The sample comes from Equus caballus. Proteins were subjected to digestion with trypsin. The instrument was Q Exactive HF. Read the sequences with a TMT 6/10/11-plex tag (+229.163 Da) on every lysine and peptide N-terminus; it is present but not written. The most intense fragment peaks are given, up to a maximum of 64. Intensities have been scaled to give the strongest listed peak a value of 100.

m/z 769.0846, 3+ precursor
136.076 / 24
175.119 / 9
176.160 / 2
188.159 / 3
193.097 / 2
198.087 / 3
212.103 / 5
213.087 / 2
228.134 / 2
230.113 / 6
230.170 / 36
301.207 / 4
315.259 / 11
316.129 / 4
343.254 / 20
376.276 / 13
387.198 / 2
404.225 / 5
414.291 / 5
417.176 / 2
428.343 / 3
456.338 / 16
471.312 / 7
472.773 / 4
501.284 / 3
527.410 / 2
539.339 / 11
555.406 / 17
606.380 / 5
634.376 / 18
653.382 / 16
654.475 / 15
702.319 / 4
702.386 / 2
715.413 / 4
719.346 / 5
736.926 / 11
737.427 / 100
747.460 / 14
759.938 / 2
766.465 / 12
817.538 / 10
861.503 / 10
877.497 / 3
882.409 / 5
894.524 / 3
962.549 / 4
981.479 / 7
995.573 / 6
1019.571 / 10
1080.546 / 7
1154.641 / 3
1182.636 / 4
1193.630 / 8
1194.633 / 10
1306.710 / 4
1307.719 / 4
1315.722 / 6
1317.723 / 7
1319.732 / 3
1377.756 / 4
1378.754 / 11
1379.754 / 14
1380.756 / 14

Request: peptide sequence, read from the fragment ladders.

The precursor at m/z 769.0846, charge 3+, has a neutral mass of 2304.232 Da.

The y ladder begins at 19.018 (water plus a proton) and is read from the C-terminus:
y1 376.276: +357.258 = K(+229.16)
y2 539.339: +163.063 = Y
y3 653.382: +114.043 = N
y4 766.465: +113.083 = L/I
y5 894.524: +128.059 = Q
y6 995.573: +101.049 = T
MH+ minus the last y ion: 1309.67 = a stretch that the mass alone does not identify

b series, reading in from the N-terminus, initial value a proton (1.007):
b1 301.207: +300.200 = A with the terminal +229.16
b2 414.291: +113.084 = L/I
b3 471.312: +57.021 = G
b4 634.376: +163.064 = Y
b5 747.460: +113.084 = L/I
b6 861.503: +114.043 = N
b7 962.549: +101.046 = T
b8 1019.571: +57.022 = G
b9 1182.636: +163.065 = Y

The complement of y 995.573 lies 128.04 from b 1182.636: Q

matched_peptide = AIGYLNTGYQTQLNYK; calculated_mass = 2304.252 Da. The steps do not tell L from I, so the letters chosen there are not shown by the ladders.

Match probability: 99%
Fragment matches: 376.276 -> y1, 539.339 -> y2, 653.382 -> y3, 766.465 -> y4, 894.524 -> y5, 995.573 -> y6, 301.207 -> b1, 414.291 -> b2, 471.312 -> b3, 634.376 -> b4, 747.460 -> b5, 861.503 -> b6, 962.549 -> b7, 1019.571 -> b8, 1182.636 -> b9, 877.497 -> y5-NH3, 606.380 -> a4, 1154.641 -> a9, 136.076 -> Y immonium, 230.170 -> cleaved tag